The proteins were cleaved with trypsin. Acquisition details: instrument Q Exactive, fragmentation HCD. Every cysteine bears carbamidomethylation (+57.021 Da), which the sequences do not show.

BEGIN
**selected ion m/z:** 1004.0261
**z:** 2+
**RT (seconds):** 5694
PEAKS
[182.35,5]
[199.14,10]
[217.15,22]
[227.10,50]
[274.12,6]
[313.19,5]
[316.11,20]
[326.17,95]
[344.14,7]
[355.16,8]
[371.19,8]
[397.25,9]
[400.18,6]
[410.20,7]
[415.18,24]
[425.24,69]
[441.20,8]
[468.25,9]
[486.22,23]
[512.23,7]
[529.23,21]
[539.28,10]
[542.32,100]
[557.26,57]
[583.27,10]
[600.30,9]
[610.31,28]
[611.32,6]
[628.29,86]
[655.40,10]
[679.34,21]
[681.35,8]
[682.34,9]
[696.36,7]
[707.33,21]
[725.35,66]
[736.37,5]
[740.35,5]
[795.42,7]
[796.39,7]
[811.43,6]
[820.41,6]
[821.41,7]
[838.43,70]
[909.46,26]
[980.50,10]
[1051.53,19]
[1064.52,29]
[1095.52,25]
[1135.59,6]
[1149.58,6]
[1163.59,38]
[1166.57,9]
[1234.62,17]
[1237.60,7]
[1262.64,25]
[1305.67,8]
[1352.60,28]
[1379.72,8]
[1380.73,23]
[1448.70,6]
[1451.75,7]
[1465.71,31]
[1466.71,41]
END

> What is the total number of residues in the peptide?
Its length is 20 residues.

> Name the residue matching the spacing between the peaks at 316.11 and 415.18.
Taking the difference yields 99.07, in agreement with valine (V), residue mass 99.07.

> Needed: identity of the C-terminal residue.
The residue is valine (V).

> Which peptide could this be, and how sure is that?
ADEVAAAPEQIAADIPEVVV
Probability: 0.90

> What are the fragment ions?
{"199.14": "y2-18", "217.15": "y2", "316.11": "b3", "326.17": "int. DIP", "344.14": "int. DEV", "355.16": "int. PEQ", "371.19": "int. EQI", "415.18": "b4", "425.24": "int. PEVV", "486.22": "b5", "539.28": "int. PEQIA", "542.32": "y5", "557.26": "b6", "600.30": "a7", "628.29": "b7", "655.40": "y6", "707.33": "b8-18", "725.35": "b8", "1095.52": "b11", "1166.57": "b12", "1237.60": "b13", "1448.70": "b15-17", "1465.71": "b15", "1466.71": "b15 M+1"}